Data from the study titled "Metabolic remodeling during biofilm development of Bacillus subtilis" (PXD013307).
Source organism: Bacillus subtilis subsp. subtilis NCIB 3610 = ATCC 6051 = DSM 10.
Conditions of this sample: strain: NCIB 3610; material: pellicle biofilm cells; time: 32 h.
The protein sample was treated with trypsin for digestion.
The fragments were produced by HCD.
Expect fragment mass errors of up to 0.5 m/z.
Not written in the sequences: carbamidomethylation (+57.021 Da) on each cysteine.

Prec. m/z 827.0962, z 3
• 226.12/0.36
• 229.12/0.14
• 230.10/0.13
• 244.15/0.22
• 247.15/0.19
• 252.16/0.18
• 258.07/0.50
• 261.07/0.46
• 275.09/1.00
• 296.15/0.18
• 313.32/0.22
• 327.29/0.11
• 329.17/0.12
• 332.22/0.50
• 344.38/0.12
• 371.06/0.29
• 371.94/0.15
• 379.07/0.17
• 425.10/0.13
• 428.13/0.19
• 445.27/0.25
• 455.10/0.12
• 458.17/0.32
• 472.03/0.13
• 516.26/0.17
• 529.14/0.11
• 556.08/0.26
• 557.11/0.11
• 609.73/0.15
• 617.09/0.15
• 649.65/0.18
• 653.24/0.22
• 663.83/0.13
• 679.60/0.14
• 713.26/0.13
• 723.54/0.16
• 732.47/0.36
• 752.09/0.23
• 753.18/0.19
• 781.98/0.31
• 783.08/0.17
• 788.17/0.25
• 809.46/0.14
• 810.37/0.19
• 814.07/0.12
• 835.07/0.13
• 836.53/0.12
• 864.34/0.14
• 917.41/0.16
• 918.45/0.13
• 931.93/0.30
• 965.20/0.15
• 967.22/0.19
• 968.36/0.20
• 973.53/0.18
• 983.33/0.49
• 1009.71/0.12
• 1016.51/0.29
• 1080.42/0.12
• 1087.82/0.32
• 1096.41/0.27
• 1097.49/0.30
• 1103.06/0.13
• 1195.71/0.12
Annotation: y2+ = 261.07, y3+ = 332.22, y4+ = 445.27, y5+ = 516.26, y9+ = 917.41, y10+ = 1016.51, y11+ = 1087.82, y15++ = 814.07, y16++ = 864.34, y20++ = 1103.06, b2+ = 275.09, b5+ = 653.24, b5++ = 327.29, b8+ = 967.22, b9+ = 1080.42, b12++ = 732.47, b13++ = 781.98, b16++ = 931.93, y2-NH3+ = 244.15, y4-NH3+ = 428.13, b3-H2O+ = 371.06, b12-H2O++ = 723.54, b17-H2O++ = 973.53, a2+ = 247.15
Matches:
  HHNTYVTNLNK(+70.04)AVEGNTALANK, 85%
Monoisotopic mass: 2478.2615 Da | Mass error: +2.1 ppm | Matched intensity: 46% | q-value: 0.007 | Source protein: Superoxide dismutase [Mn] (sodA, P54375) | Protein positions: 31-52 | Species: Bacillus subtilis | Order not shown by the fragments: N3-Y5, N10-K11, E14-N16, N21-K22